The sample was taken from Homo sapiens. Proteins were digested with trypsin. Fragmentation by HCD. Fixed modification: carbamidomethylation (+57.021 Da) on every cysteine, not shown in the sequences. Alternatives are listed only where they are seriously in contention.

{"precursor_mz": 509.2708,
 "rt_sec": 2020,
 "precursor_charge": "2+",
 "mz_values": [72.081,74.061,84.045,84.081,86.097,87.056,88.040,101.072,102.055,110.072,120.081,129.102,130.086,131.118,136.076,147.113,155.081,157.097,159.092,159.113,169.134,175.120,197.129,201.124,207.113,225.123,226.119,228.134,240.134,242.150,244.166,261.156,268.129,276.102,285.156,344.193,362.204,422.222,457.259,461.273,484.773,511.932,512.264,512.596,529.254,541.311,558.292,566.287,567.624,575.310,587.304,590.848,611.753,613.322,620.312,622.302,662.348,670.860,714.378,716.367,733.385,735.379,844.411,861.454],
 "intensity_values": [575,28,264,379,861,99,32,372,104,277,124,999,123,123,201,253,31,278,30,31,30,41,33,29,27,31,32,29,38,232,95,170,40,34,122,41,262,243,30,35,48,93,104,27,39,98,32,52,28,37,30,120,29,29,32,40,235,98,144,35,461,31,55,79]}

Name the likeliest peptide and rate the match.
[Carbamyl]-LQASNVTNK
Match probability: 0.99

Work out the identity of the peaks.
129.102 → a1
86.097 → imm. L/I
72.081 → imm. V
733.385 → y7
84.081 → imm. K-NH3
101.072 → imm. Q
157.097 → b1
84.045 → imm. Q-NH3
362.204 → y3
147.113 → y1
422.222 → y8-H2O 2+
662.348 → y6
261.156 → y2
130.086 → y1-NH3
285.156 → b2
87.056 → imm. N
844.411 → y8-NH3
344.193 → y3-H2O
268.129 → b2-NH3
575.310 → y5
461.273 → y4
558.292 → y5-NH3
201.124 → int. VT
74.061 → imm. T

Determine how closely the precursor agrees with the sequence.
The calculated value is m/z 509.2698, and the resulting error is +1.9 ppm.